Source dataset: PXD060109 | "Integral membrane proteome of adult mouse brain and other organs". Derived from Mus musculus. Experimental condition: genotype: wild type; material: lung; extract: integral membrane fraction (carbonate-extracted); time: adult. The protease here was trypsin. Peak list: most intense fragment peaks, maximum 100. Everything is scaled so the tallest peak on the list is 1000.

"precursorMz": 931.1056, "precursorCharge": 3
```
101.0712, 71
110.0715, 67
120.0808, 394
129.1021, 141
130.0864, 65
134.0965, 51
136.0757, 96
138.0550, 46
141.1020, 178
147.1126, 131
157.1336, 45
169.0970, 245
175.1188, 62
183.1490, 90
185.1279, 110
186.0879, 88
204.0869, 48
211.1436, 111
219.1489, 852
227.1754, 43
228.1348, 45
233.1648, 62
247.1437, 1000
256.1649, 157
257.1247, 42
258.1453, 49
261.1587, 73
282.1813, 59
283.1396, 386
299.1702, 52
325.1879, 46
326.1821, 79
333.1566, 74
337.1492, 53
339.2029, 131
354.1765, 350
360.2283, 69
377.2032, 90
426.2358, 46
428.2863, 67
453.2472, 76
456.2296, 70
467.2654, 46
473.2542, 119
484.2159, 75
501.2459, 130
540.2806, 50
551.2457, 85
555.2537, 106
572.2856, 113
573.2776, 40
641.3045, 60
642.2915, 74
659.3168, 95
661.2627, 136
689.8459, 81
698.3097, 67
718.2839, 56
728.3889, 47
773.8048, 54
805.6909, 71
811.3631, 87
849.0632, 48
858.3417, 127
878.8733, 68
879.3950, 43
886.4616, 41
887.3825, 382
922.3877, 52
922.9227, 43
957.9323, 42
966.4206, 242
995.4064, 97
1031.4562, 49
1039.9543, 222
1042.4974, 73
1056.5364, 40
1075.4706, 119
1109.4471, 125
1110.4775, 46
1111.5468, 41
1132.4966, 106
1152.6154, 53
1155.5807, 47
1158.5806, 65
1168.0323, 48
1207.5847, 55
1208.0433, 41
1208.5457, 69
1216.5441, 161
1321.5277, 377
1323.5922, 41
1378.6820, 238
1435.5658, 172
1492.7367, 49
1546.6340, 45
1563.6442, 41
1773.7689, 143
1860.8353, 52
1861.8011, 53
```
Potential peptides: {"FVLPANAFASPLQNPDNHC(cam)FC(pam)TEK": "strong"}
Modified residues: carbamidomethylation on C19 and propionamide on C21; Formula: C124H183N33O37S2; Explained intensity: 72%; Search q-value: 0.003; Residues whose order the peaks leave open: F1-V2, A9-S10, P11-L12, P15-D16, T22-E23
Assignments: {"101.07": "imm(Q)", "110.07": "imm(H)", "120.08": "imm(F)", "129.10": "y1-18", "130.09": "y1-17", "141.10": "PA-28 internal", "147.11": "y1", "169.10": "PA internal", "183.15": "LP-28 internal", "186.09": "AN internal", "211.14": "LP internal", "219.15": "a2", "247.14": "b2", "257.12": "ANA internal", "258.15": "y2-18", "282.18": "LPA internal", "283.14": "PAN internal", "333.16": "NAF internal", "339.20": "PLQ internal", "354.18": "PANA internal", "360.23": "b3", "377.20": "y3", "426.24": "SPLQ internal", "453.25": "PLQN internal", "501.25": "PANAF internal", "551.25": "y4", "572.29": "PANAFA internal", "661.26": "y10^2", "698.31": "y5", "718.28": "y11^2", "773.80": "y12-17^2", "811.36": "y21^3", "858.34": "y6", "878.87": "y14-17^2", "887.38": "y14^2", "922.39": "y15-17^2", "966.42": "y16^2", "995.41": "y7", "1031.46": "y17-17^2", "1039.95": "y17^2", "1075.47": "y18^2", "1109.45": "y8", "1132.50": "y19^2", "1168.03": "y20^2", "1208.04": "b21^2", "1208.55": "b21^2 iso1", "1216.54": "y21^2", "1321.53": "y10", "1435.57": "y11", "1563.64": "y12", "1773.77": "y14"}